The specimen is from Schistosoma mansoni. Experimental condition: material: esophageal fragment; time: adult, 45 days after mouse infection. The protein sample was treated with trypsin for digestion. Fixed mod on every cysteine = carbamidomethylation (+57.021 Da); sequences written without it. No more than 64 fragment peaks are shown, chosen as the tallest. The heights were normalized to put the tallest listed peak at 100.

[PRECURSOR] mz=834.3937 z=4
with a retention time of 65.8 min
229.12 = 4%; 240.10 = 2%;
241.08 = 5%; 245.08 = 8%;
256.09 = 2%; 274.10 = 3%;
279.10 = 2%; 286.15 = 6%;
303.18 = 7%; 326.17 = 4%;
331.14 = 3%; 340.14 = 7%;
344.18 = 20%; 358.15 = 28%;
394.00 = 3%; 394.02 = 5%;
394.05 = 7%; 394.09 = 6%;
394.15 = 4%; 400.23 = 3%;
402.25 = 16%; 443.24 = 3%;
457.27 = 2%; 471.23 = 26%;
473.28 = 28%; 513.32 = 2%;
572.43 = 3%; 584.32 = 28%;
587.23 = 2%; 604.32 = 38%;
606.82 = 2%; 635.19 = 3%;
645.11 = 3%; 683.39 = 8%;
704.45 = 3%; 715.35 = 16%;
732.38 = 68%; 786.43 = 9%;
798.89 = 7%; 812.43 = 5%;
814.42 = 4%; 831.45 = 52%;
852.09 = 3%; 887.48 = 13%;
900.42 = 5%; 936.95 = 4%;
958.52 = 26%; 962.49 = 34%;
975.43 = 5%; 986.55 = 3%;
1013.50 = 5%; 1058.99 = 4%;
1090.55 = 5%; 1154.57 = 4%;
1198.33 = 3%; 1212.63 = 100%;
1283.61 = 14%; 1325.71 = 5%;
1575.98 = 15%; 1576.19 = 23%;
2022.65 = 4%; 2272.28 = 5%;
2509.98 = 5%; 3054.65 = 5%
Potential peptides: {"GYHLIVENSPGHYGALYDEEQMVQMAVQR": "99%"}
Modified residues: none
Elemental formula: C146H220N40O46S2
Monoisotopic mass: 3333.5547 Da
Organism: Schistosoma mansoni
Precursor neutral mass: 3333.546 Da
Residues the ladder does not order: G1-H3, N8-S9, P10-E20, Q28-R29
Fragment matches: internal VE = 229.12; internal DE = 245.08; internal YD = 279.10; y2-NH3 = 286.15; y2 = 303.18; internal QMA = 331.14; b3-H2O = 340.14; b3 = 358.15; y3 = 402.25; a4 = 443.24; b4 = 471.23; y4 = 473.28; b5 = 584.32; y5 = 604.32; b6 = 683.39; y6-NH3 = 715.35; y6 = 732.38; b7 = 812.43; y7-NH3 = 814.42; y7 = 831.45; y8 = 962.49; b9 = 1013.50; y9 = 1090.55
Further peaks fit a co-eluting peptide: TIELPEVTGGPTWIR [z=2] - b3 = 344.18; b4 = 457.27; y7 = 786.43; y8 = 887.48; y9 = 986.55; y11 = 1212.63